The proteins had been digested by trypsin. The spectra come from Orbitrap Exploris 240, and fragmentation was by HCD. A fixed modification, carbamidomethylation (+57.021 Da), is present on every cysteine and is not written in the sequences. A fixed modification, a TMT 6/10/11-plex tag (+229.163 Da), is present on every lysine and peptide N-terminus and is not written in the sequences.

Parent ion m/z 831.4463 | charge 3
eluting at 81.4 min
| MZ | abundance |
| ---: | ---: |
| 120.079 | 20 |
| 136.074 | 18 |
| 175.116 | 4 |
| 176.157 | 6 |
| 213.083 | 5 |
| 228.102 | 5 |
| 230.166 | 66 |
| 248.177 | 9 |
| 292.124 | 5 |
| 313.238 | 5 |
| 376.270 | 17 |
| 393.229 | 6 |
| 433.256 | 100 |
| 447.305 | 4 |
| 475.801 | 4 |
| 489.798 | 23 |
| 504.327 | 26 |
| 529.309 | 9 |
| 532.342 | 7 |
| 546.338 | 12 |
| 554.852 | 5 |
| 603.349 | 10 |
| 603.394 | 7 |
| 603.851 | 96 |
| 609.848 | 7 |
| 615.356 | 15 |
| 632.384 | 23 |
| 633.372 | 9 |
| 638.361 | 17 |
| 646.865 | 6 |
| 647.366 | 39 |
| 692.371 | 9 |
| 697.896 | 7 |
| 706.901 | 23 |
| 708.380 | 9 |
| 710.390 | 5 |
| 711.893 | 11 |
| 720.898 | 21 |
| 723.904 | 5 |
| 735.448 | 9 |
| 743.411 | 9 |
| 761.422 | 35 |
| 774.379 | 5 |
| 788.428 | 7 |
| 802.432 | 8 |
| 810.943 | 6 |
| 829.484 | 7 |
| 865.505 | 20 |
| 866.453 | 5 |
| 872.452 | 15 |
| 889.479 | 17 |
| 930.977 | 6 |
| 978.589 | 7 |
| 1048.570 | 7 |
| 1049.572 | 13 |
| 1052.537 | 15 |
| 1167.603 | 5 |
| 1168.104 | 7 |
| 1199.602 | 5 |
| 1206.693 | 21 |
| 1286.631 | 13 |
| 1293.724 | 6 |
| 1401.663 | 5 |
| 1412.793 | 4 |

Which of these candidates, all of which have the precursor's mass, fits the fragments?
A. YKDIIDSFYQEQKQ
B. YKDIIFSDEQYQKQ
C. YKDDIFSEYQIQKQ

Answer A: YKDIIDSFYQEQKQ.

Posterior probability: 0.99
Fragment matches: Imm-F 120.079 | Imm-Y 136.074 | tag ion 230.166 | int. YQ 292.124 | b_1 393.229 | b_3++ 433.256 | b_4++ 489.798 | y_2 504.327 | b_5++ 546.338 | b_6++ 603.851 | y_3-NH3 615.356 | y_3 632.384 | b_7-H2O++ 638.361 | b_7++ 647.366 | b_8-H2O++ 711.893 | b_8++ 720.898 | y_4-H2O 743.411 | y_4 761.422 | b_9++ 802.432 | b_3 865.505 | b_10++ 866.453 | y_5-NH3 872.452 | y_5 889.479 | b_11++ 930.977 | b_4 978.589 | y_6 1052.537 | y_7 1199.602 | b_6 1206.693 | y_8 1286.631 | b_7 1293.724 | y_9 1401.663